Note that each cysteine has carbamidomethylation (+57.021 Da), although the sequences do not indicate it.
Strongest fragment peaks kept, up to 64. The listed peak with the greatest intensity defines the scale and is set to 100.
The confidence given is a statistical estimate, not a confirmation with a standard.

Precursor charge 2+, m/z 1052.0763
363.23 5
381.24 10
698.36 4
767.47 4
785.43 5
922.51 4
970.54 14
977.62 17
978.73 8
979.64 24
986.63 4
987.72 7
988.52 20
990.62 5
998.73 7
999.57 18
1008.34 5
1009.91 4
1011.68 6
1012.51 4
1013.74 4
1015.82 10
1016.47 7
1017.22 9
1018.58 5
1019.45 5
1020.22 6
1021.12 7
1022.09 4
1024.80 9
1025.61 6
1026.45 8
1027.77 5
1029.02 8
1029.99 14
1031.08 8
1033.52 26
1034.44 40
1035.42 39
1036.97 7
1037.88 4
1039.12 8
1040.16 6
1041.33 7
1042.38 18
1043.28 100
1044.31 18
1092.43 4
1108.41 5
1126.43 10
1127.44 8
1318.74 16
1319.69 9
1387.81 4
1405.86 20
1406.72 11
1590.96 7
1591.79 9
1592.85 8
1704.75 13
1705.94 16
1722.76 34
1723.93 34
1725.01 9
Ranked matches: {"ELQAAGKSPEDLEKLLPHK": "high, 99%"}
Formula: C93H155N25O30 | Theoretical neutral mass: 2102.1372 Da | Backbone bonds with an ion: 7 of 18 | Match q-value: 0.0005 | Protein: Glucose-6-phosphate isomerase (Gpi, P06745) | Residues: 448-466 | Residues the ladder does not order: L2-A5, G6-K7, P9-E10, L12-L16, P17-K19
Assigned peaks:
363.23 5 y3-H2O
381.24 10 y3
698.36 4 b7
767.47 4 unknown
785.43 5 b8
922.51 4 unknown
970.54 14 unknown
977.62 17 y8
978.73 8 y8 isotope
979.64 24 unknown
986.63 4 unknown
987.72 7 y18++
988.52 20 unknown
990.62 5 unknown
998.73 7 unknown
999.57 18 unknown
1008.34 5 unknown
1009.91 4 unknown
1011.68 6 b10
1012.51 4 b10 isotope
1013.74 4 unknown
1015.82 10 unknown
1016.47 7 unknown
1017.22 9 unknown
1018.58 5 unknown
1019.45 5 unknown
1020.22 6 unknown
1021.12 7 unknown
1022.09 4 unknown
1024.80 9 unknown
1025.61 6 unknown
1026.45 8 unknown
1027.77 5 unknown
1029.02 8 unknown
1029.99 14 unknown
1031.08 8 unknown
1033.52 26 unknown
1034.44 40 unknown
1035.42 39 unknown
1036.97 7 unknown
1037.88 4 unknown
1039.12 8 unknown
1040.16 6 unknown
1041.33 7 unknown
1042.38 18 unknown
1043.28 100 p-H2O++
1044.31 18 unknown
1092.43 4 unknown
1108.41 5 b11-H2O
1126.43 10 b11
1127.44 8 b11 isotope
1318.74 16 y11
1319.69 9 y11 isotope
1387.81 4 y12-H2O
1405.86 20 y12
1406.72 11 y12 isotope
1590.96 7 y14
1591.79 9 b15-H2O
1592.85 8 unknown
1704.75 13 b16-H2O
1705.94 16 b16-NH3
1722.76 34 b16
1723.93 34 b16 isotope
1725.01 9 unknown

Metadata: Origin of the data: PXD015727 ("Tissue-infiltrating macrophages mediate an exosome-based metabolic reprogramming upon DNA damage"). Taxon: Mus musculus. Experimental condition: run type: fraction series; material: bone marrow-derived macrophage conditioned medium; medium: serum-free medium; time: 24 hours culture; extract: SDS-PAGE gel slices, in-gel trypsin digest. Protease used: trypsin. Spectrometer: LTQ Orbitrap. Fragment m/z values are accurate only to about 0.5.